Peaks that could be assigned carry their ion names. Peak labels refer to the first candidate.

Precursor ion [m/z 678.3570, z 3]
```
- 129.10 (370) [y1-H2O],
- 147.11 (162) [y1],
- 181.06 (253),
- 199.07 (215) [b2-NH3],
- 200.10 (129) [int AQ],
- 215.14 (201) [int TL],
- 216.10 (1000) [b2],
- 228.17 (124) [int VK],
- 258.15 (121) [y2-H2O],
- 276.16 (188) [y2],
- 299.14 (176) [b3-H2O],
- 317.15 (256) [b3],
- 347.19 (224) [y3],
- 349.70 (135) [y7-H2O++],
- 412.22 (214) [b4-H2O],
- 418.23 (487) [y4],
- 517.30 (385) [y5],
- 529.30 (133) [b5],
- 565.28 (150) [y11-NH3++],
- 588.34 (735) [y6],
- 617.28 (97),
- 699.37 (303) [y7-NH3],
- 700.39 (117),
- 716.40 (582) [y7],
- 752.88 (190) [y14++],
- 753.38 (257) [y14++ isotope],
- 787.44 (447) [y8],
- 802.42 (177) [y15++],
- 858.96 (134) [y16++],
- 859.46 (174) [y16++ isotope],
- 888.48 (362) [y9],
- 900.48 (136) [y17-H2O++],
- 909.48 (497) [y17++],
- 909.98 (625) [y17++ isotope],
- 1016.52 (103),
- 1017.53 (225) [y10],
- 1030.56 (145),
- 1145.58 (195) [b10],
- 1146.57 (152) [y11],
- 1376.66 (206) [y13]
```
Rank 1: SQTLVKTEEETAQAVAAEK (confidence 99%)
Chemical formula: C85H145N23O34
Precursor mass error: +8.2 ppm
Cleavages seen: 16 of 18
Protein: PiggyBac transposable element-derived protein 1 (PGBD1, Q96JS3)
Position in protein: 213-231
Protein's organism: Homo sapiens
Order not fixed by the main ion series: S1-Q2, T7-E8

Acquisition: The sample was sourced from Homo sapiens. Digested with trypsin. Fragmentation: HCD.